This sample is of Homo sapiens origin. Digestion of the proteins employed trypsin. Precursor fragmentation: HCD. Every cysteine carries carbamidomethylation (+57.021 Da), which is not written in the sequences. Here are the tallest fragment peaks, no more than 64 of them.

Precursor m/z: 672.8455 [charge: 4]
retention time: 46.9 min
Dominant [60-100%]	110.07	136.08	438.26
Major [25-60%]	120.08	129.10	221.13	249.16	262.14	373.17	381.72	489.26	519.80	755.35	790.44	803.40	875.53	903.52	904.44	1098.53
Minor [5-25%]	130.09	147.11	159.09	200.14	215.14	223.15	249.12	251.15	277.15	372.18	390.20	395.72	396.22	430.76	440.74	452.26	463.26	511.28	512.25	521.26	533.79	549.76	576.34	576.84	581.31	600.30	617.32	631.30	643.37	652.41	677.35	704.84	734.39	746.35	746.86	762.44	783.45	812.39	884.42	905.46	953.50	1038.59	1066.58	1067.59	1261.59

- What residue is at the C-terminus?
  K = lysine.

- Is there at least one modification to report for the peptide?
  Nope.

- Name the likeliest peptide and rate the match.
  LGKRMGFLYLTFYGHTWQVQDK
Confidence in the match: almost certain

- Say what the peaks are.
  136.08 (Imm-Y) | 110.07 (Imm-H) | 120.08 (Imm-F) | 790.44 (b7) | 249.16 (int LY-CO) | 803.40 (y6) | 221.13 (int TF-CO) | 262.14 (y2) | 903.52 (b8) | 489.26 (y4) | 129.10 (y1-H2O) | 1098.53 (y9) | 875.53 (a8) | 373.17 (y3-NH3) | 755.35 (y12 2+) | 277.15 (int LY) | 147.11 (y1) | 533.79 (b9 2+) | 762.44 (a7) | 1067.59 (b9 isotope) | 1066.58 (b9) | 390.20 (y3) | 130.09 (y1-NH3) | 159.09 (Imm-W) | 617.32 (y5) | 631.30 (y10 2+) | 643.37 (b6) | 372.18 (y3-H2O) | 600.30 (y5-NH3) | 1038.59 (a9) | 512.25 (y8-H2O 2+) | 452.26 (b8 2+) | 704.84 (y11 2+) | 884.42 (y14-H2O 2+) | 746.35 (y12-H2O 2+) | 549.76 (y9 2+) | 521.26 (y8 2+) | 215.14 (int LT) | 1261.59 (y10) | 395.72 (b7 2+) | 249.12 (int TF)

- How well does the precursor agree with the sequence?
  The calculated m/z equals 672.8493; accordingly, the error equals -5.7 ppm.